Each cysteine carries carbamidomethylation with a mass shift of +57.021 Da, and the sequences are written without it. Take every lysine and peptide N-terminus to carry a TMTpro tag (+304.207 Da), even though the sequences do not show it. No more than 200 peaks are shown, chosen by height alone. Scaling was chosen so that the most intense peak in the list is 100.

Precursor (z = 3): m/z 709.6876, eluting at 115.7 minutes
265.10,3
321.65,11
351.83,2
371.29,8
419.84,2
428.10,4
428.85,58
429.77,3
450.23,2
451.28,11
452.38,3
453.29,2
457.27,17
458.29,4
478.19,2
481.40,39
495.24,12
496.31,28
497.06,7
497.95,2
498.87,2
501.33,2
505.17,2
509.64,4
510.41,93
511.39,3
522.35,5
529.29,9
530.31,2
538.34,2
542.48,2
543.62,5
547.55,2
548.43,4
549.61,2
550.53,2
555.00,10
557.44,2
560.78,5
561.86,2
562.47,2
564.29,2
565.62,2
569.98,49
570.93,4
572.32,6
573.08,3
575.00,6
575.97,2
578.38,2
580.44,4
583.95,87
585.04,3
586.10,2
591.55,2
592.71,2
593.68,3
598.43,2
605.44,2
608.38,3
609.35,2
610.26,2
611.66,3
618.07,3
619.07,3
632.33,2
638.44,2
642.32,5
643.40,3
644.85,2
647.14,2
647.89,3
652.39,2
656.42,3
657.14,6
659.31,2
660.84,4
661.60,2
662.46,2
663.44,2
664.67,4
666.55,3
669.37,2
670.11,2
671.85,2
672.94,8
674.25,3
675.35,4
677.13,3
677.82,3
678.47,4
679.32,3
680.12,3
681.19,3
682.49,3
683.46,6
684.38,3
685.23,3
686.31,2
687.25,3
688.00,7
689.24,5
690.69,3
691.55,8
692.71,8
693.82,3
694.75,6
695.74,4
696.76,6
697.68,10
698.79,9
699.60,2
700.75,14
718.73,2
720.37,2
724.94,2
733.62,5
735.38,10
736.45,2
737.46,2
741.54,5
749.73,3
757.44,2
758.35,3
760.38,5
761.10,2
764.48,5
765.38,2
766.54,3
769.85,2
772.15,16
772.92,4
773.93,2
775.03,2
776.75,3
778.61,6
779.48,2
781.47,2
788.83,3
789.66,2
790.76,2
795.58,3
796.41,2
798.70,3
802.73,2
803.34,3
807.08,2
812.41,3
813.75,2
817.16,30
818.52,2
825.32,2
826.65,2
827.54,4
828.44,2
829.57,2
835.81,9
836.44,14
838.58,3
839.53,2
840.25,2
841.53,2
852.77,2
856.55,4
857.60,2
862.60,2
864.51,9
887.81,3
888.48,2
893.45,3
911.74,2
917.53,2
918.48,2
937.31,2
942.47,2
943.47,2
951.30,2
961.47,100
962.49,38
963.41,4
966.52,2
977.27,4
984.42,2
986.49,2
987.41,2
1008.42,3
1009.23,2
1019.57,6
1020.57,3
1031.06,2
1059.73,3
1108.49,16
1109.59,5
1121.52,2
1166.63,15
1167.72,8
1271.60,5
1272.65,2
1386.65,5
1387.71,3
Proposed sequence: SHLVDYFPEYDGPQR
Certainty: 0.99
Could also be: none
Elemental formula: C91[13C]7H140N22[15N]2O29
Explained intensity: 48%
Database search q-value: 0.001
Protein: Guanine nucleotide-binding protein G(q) subunit alpha (GNAQ, P50148)
Protein positions: 286-300
Peptide ends: one end was not made by the enzyme
Residues whose order the peaks leave open: S1-H2, P8-E9, G12-R15
Assignments: 457.27 is y4, 572.32 is y5, 735.38 is y6, 961.47 is y8, 481.40 is y8++, 1108.49 is y9, 555.00 is y9++, 1271.60 is y10, 1386.65 is y11, 529.29 is b2, 642.32 is b3, 321.65 is b3++, 741.54 is b4, 856.55 is b5, 428.85 is b5++, 1019.57 is b6, 510.41 is b6++, 1166.63 is b7, 583.95 is b7++, 835.81 is b11++, 864.51 is b12++ or y7, 458.29 is y4 iso1, 530.31 is b2 iso1, 736.45 is y6 iso1, 857.60 is b5 iso1, 962.49 is y8 iso1, 1020.57 is b6 iso1, 1109.59 is y9 iso1, 1167.72 is b7 iso1, 1272.65 is y10 iso1, 1387.71 is y11 iso1

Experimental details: Biological source: Homo sapiens. Sample details: strain: HEK293A; material: cells; extract: streptavidin pulldown of biotinylated proteins; multiplexed conditions: Galphaq(Q209L)-TurboID, Galphaq(wild type)-TurboID, TurboID-CaaX control. Proteins were cut into peptides with trypsin. Acquisition: CID on Orbitrap Fusion. The fragment scans are low resolution (about ±0.5 m/z).